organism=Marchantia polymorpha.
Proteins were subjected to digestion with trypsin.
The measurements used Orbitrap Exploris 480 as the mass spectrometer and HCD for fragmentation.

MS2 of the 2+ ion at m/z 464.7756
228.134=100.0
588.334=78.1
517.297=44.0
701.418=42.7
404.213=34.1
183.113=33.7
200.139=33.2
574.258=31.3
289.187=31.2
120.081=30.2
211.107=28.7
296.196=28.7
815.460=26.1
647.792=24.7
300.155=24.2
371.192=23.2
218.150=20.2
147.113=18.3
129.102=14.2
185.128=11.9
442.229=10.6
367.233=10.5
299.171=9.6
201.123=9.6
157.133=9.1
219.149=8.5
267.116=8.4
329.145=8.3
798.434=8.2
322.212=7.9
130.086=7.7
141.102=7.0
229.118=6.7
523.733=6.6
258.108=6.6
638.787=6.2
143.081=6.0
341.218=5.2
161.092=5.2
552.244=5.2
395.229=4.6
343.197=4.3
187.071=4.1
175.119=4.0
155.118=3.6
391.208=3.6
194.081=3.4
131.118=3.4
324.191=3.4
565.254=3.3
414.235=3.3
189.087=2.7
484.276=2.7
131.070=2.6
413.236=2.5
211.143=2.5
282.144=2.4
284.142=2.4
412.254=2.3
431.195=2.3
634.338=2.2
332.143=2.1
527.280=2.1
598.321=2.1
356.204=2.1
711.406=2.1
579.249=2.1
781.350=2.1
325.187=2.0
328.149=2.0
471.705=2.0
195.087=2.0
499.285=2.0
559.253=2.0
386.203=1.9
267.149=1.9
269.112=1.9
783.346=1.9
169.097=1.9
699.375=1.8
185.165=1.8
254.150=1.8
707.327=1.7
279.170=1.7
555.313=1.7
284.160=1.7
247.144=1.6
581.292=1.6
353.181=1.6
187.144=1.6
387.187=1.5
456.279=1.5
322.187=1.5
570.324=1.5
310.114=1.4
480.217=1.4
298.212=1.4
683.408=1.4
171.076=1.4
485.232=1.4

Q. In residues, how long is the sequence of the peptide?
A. It contains 9 residues.

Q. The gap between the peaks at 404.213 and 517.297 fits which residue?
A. Spacing 113.084 -> leucine or isoleucine (L/I), residue mass 113.084.

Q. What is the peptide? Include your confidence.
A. LNIAIDAAK [good]; or LNIALDAAK [speculative]
The sequence fits with Ile and with Leu.

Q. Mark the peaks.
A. 228.134 b2; 588.334 y6; 517.297 y5; 701.418 y7; 404.213 y4; 200.139 a2; 289.187 y3; 211.107 b2-NH3; 815.460 y8; 300.155 int. AID; 371.192 int. AIDA; 218.150 y2; 147.113 y1; 129.102 y1-H2O; 185.128 int. IA; 299.171 int. NIA; 201.123 y2-NH3; 157.133 int. IA-CO; 798.434 y8-NH3; 130.086 y1-NH3; 229.118 int. ID; 258.108 int. DAA; 143.081 int. AA; 341.218 b3; 395.229 b4-NH3; 187.071 int. DA; 324.191 b3-NH3; 413.236 int. IAID; 412.254 b4; 711.406 b7; 499.285 y5-H2O; 386.203 y4-H2O; 387.187 y4-NH3; 570.324 y6-H2O; 298.212 int. IAI; 683.408 y7-H2O

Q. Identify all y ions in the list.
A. y1, y2, y3, y4, y5, y6, y7 and y8.

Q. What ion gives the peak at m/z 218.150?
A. m/z 218.150 is y2: the last 2 residues (AK), charge 1+.

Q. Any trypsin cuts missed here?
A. There are none.